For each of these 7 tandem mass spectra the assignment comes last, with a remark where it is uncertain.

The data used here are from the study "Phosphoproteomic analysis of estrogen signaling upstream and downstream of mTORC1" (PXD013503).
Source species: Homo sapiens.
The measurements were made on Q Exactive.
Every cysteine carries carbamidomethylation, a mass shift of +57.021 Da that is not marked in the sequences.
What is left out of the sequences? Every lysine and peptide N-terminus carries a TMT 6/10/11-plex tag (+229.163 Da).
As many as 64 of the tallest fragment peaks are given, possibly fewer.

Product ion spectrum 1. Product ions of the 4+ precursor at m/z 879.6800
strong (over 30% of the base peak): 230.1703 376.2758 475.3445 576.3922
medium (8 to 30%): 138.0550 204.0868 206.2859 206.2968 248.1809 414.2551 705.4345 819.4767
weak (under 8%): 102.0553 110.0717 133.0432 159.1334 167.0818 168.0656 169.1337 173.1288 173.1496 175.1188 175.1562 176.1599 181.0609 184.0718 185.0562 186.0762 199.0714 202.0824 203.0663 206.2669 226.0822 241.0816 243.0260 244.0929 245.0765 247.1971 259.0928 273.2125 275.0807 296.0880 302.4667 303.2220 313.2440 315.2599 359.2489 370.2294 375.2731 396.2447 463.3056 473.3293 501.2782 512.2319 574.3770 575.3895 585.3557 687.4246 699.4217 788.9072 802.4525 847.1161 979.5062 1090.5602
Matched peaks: -
Putative IDs: unidentified

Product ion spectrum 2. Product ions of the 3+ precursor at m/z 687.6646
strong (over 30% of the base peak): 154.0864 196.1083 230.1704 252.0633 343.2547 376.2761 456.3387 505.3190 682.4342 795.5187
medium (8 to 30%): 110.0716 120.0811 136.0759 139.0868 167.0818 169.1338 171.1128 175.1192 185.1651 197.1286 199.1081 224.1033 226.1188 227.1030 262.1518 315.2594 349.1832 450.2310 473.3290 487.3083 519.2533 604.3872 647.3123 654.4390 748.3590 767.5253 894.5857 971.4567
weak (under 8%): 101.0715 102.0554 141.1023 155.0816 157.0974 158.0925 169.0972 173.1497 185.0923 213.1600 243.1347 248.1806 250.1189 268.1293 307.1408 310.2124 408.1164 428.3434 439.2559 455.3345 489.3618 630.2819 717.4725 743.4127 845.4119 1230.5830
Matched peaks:
101.0715,Imm-Q
102.0554,Imm-E
158.0925,y1-NH3
175.1192,y1
230.1704,intact tag
262.1518,y2
315.2594,a1
343.2547,b1
349.1832,y3
428.3434,a2
439.2559,internal-PELV
450.2310,y4
456.3387,b2
519.2533,y5-H3PO4
647.3123,y6-H3PO4
654.4390,a4
682.4342,b4
748.3590,y7-H3PO4
767.5253,a5
795.5187,b5
845.4119,y8-H3PO4
894.5857,b6
Putative IDs:
  IIPELVGS[Phospho]PTQS[Phospho]TSSR (95%)

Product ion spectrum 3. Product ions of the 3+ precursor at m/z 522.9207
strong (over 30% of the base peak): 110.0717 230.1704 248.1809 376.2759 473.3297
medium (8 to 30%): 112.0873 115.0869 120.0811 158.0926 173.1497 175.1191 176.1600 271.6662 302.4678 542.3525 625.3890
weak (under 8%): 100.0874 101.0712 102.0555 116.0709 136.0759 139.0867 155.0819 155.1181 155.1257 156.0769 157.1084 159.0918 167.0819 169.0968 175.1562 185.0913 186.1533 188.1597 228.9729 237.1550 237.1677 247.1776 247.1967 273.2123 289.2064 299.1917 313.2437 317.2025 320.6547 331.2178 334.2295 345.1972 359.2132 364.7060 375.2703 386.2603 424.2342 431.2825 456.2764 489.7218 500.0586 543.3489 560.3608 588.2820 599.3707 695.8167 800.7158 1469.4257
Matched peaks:
112.0873,Imm-R-NH3
159.0918,Imm-W
230.1704,intact tag
237.1550,b2(2+)
237.1677,y2(2+)
271.6662,b3-H3PO4(2+)
289.2064,a1
317.2025,b1
320.6547,b3(2+)
364.7060,b4-H3PO4(2+)
376.2759,y1
456.2764,b2-NH3
473.3297,y2
542.3525,y3-H2O
543.3489,y3-H2O+i
560.3608,y3
Putative IDs:
  SRS[Phospho]WT[Phospho]SPK (95%)

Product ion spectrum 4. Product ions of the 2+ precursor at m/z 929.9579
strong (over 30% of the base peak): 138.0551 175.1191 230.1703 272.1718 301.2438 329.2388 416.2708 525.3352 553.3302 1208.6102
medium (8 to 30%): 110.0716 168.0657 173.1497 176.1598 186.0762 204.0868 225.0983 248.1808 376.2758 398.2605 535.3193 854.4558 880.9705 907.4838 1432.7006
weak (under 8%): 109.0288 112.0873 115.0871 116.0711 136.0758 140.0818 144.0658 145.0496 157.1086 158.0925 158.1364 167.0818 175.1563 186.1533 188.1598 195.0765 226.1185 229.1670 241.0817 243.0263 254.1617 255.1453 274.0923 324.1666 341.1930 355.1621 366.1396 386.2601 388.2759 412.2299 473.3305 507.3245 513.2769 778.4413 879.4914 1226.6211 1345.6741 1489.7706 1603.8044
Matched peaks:
110.0716,Imm-H
112.0873,Imm-R-NH3
157.1086,y1-H2O
158.0925,y1-NH3
175.1191,y1
225.0983,internal-SH
226.1185,internal-PQ
230.1703,intact tag
254.1617,y2-H2O
255.1453,y2-NH3
272.1718,y2
301.2438,a1
329.2388,b1
341.1930,y3-H3PO4
355.1621,internal-PQE
388.2759,a2
398.2605,b2-H2O
412.2299,y4-H3PO4
416.2708,b2
513.2769,y5-H3PO4
525.3352,a3
535.3193,b3-H2O
553.3302,b3
778.4413,b5
854.4558,y8-H3PO4
879.4914,a6
880.9705,p-H3PO4(2+)
907.4838,b6
1208.6102,y11-H3PO4
1345.6741,y12-H3PO4
1432.7006,y13-H3PO4
1489.7706,b12-H3PO4
Putative IDs:
  VSHPQEPMLTAS[Phospho]PR (99%)

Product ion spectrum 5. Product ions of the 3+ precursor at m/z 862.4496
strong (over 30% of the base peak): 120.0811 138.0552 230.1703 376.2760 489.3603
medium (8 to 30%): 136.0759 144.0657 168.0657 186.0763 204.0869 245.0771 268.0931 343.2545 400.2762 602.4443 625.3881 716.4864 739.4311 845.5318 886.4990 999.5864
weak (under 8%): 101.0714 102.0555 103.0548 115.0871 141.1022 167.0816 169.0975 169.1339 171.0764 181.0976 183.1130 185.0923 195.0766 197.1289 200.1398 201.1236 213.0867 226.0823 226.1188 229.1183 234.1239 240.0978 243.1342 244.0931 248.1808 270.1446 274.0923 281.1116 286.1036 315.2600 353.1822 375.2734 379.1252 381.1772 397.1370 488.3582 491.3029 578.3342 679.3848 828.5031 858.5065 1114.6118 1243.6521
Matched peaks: -
Putative IDs: no peptide assigned

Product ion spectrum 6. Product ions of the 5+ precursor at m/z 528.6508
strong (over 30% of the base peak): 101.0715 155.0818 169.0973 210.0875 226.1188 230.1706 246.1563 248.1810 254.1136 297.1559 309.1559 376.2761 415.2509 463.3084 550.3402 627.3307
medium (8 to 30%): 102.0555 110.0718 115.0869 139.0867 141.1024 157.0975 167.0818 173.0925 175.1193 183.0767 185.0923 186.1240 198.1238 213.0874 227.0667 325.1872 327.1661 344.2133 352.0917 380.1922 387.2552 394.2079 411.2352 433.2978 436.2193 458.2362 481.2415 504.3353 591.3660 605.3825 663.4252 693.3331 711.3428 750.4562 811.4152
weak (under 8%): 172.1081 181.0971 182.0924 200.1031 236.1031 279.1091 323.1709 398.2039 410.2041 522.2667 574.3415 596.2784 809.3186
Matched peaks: -
Putative IDs: unknown

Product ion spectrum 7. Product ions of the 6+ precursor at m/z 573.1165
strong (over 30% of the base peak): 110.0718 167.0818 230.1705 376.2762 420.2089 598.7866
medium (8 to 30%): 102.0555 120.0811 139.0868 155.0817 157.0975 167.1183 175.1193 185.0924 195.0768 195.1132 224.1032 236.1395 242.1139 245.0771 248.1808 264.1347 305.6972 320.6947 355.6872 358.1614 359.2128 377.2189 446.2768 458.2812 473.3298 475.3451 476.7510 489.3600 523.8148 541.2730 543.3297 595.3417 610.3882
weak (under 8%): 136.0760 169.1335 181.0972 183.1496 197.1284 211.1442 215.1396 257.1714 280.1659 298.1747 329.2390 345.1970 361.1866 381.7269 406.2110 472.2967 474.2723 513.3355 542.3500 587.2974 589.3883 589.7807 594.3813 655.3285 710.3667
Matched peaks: -
Putative IDs: none found